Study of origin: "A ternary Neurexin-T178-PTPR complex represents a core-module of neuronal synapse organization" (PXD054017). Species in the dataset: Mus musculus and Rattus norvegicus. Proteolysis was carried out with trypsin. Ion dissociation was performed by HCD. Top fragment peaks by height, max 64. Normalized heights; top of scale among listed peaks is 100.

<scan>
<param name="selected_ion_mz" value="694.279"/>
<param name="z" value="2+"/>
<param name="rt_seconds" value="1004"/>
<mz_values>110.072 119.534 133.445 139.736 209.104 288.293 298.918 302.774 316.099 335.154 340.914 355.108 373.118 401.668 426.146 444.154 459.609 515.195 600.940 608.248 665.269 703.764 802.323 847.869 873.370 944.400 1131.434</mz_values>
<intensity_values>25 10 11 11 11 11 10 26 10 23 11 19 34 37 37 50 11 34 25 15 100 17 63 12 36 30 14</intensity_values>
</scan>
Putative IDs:
  (-17.03)-QC(+57.02)TAAAHGGSEC(+57.02)R: 0.99
PTMs: cyclisation to pyroglutamate on the N-terminus, carbamidomethylation on C2 and carbamidomethylation on C12
Elemental formula: C52H82N20O21S2
Calculated mass: 1386.5405 Da
Share of listed intensity explained: 74%
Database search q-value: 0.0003
Residues the ladder does not order: Q1-T3, G9-E11, C12-R13
Peak labels: imm(H) = 110.072 | internal AH = 209.104 | y2 = 335.154 | b3-H2O = 355.108 | b3 = 373.118 | y7(2+) = 401.668 | b4-H2O = 426.146 | b4 = 444.154 | b5 = 515.195 | y5 = 608.248 | y6 = 665.269 | y7 = 802.323 | y8 = 873.370 | y9 = 944.400